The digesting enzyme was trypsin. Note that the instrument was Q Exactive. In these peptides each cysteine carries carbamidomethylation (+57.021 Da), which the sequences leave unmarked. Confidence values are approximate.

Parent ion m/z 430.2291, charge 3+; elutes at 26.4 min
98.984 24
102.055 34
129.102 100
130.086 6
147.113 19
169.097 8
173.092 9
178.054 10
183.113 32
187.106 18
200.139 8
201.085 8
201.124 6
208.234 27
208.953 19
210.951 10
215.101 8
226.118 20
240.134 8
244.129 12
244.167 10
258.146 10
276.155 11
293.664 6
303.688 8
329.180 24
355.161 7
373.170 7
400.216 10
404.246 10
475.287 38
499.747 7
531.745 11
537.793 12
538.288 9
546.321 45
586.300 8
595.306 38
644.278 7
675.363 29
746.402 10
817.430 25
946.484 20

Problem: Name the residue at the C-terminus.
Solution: The residue is lysine (K).

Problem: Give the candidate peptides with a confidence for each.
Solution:
#1 VDKEAAEAAKEK, firm

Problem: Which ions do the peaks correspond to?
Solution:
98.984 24 ?
102.055 34 immonium E
129.102 100 y1-H2O
130.086 6 y1-NH3
147.113 19 y1
169.097 8 ?
173.092 9 internal-EA-CO
178.054 10 ?
183.113 32 ?
187.106 18 a2
200.139 8 internal-AK
201.085 8 internal-EA
201.124 6 ?
208.234 27 ?
208.953 19 ?
210.951 10 ?
215.101 8 b2
226.118 20 ?
240.134 8 ?
244.129 12 internal-DK
244.167 10 ?
258.146 10 y2-H2O
276.155 11 y2
293.664 6 ?
303.688 8 ?
329.180 24 y6-H2O²⁺
355.161 7 internal-DKE-H2O
373.170 7 internal-DKE
400.216 10 y8-H2O²⁺
404.246 10 y3
475.287 38 y4
499.747 7 ?
531.745 11 ?
537.793 12 y10²⁺
538.288 9 ?
546.321 45 y5
586.300 8 y11-H2O²⁺
595.306 38 y11²⁺
644.278 7 ?
675.363 29 y6
746.402 10 y7
817.430 25 y8
946.484 20 y9

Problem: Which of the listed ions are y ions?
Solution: y1, y2, y3, y4, y5, y6, y7, y8, y9, y10 and y11.